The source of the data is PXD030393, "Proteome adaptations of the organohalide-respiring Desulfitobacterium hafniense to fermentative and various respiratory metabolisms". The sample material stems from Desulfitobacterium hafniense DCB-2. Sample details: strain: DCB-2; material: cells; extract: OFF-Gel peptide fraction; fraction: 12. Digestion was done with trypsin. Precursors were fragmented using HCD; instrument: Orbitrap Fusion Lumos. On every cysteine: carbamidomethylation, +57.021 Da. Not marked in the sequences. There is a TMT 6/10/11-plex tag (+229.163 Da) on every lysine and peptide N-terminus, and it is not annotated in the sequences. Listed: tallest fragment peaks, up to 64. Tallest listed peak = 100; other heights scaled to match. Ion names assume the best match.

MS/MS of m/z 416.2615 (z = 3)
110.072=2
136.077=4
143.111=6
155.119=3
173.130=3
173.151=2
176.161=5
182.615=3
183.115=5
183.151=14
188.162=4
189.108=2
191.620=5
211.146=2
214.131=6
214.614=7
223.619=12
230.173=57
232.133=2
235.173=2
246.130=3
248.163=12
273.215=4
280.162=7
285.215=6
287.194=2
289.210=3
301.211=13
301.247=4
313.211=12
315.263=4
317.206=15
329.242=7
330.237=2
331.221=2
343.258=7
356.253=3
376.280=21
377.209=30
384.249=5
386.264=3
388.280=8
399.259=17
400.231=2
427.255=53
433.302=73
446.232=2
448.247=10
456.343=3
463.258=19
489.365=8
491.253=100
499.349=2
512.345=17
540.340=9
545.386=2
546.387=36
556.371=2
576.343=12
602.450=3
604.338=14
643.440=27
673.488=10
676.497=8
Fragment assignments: internal LP-CO = 183.151, internal LP = 211.146, intact tag = 230.173, y1+ = 376.280, b1+ = 377.209, b2-CH4SO+ = 427.255, y2+ = 433.302, a2+ = 463.258, b2+ = 491.253, b3-CH4SO+ = 540.340, y3+ = 546.387, a3+ = 576.343, b3+ = 604.338, y4+ = 643.440
Best candidate: M[+15.9949]NLPLGK, 99%
Monoisotopic mass: 1245.7521 Da
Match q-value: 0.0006
Neutral mass: 1245.763 Da